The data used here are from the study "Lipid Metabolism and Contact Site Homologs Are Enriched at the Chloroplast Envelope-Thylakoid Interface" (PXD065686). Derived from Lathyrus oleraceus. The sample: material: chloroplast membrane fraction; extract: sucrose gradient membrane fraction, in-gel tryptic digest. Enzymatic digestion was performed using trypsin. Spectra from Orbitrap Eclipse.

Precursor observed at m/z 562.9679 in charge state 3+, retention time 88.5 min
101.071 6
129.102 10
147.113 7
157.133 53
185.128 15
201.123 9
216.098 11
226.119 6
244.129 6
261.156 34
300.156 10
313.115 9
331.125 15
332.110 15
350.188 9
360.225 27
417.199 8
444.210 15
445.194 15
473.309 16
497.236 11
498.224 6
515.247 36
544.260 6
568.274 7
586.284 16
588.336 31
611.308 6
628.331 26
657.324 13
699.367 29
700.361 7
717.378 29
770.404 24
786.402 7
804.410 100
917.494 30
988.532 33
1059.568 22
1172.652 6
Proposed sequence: ALDSQIAALSQ[Deamidated]DIVNK [firm, 99%]
Modifications: deamidation on Q11 | Formula: C72H123N19O27 | Theoretical neutral mass: 1685.8836 Da | Matched intensity: 92% | Cleavages seen: 13 of 15 | Protein: ATP synthase subunit b', chloroplastic (KIW84_020201, A0A9D5B718) | Position in protein: 248-263 | Organism: Pisum sativum | Order not shown by the fragments: A1-L2, S4-Q5
Marked peaks: 804.410 = y7 | 157.133 = a2 | 515.247 = b5 | 261.156 = y2 | 988.532 = y9 | 588.336 = y5 | 917.494 = y8 | 717.378 = y6 | 699.367 = b7 | 360.225 = y3 | 628.331 = b6 | 770.404 = b8 | 1059.568 = y10 | 473.309 = y4 | 332.110 = internal-SQ[Deamidated]D | 331.125 = internal-DSQ | 185.128 = b2 | 445.194 = internal-LSQ[Deamidated]D | 444.210 = internal-LDSQ | 497.236 = b5-H2O | 216.098 = internal-SQ | 129.102 = y1-H2O | 300.156 = b3 | 313.115 = internal-DSQ-H2O | 350.188 = y6-H2O++ | 201.123 = internal-LS | 786.402 = y7-H2O | 147.113 = y1 | 244.129 = y2-NH3 | 498.224 = b5-NH3 | 1172.652 = y11 | 101.071 = imm. Q | 611.308 = b6-NH3